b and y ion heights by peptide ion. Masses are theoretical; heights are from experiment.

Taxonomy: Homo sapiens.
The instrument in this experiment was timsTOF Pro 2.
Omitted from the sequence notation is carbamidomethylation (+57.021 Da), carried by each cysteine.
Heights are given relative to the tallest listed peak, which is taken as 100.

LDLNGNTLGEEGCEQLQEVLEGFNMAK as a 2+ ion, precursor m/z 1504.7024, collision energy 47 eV
463.233:100 = y4,513.267:94 = b5,667.323:57 = y6,1137.561:80 = y10,1506.762:67 = y13

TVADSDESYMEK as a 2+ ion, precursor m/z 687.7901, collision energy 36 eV
407.196:100 = y3,570.259:67 = y4,657.291:25 = y5,786.334:69 = y6,901.361:53 = y7,988.393:12 = y8,
1103.420:67 = y9,1174.457:36 = y10

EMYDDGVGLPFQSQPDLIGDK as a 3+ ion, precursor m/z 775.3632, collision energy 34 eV
379.208:59 = y7++,672.843:81 = y12++,757.409:11 = y7,980.403:100 = b9,1100.558:58 = y10,1344.679:62 = y12

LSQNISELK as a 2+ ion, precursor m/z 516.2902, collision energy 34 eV
443.225:89 = b4,476.271:82 = y4,556.309:100 = b5,589.356:73 = y5,703.398:30 = y6,772.384:54 = b7,
831.457:49 = y7,918.489:56 = y8

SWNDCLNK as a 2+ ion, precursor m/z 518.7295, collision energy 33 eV
261.156:94 = y2,503.188:75 = b4,534.270:48 = y4,649.297:100 = y5,763.340:89 = y6,776.303:78 = b6

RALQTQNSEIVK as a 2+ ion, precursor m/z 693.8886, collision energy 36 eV
469.288:100 = b4,698.394:50 = b6,899.469:79 = b8,1028.512:61 = b9,1141.596:31 = b10,1240.664:19 = b11

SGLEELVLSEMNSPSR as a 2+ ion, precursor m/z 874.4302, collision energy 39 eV
258.145:84 = b3,359.204:58 = y3,387.187:100 = b4,446.236:86 = y4,516.230:52 = b5,560.279:55 = y5,
629.314:79 = b6,691.319:59 = y6,728.383:62 = b7,820.362:42 = y7,841.467:31 = b8,907.394:69 = y8,
1020.478:94 = y9,1119.546:44 = y10,1188.582:8 = b11,1232.630:19 = y11,1361.673:46 = y12

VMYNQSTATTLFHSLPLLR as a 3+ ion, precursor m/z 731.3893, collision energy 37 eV
231.116:55 = b2,418.261:71 = y7++,498.340:44 = y4,611.424:38 = y5,636.281:35 = b5,698.456:100 = y6,
723.313:65 = b6,735.427:38 = y13++,778.943:16 = y14++,791.372:30 = b14++,835.515:42 = y7,842.973:51 = y15++,
899.994:80 = y16++,982.583:63 = y8,1297.763:32 = y11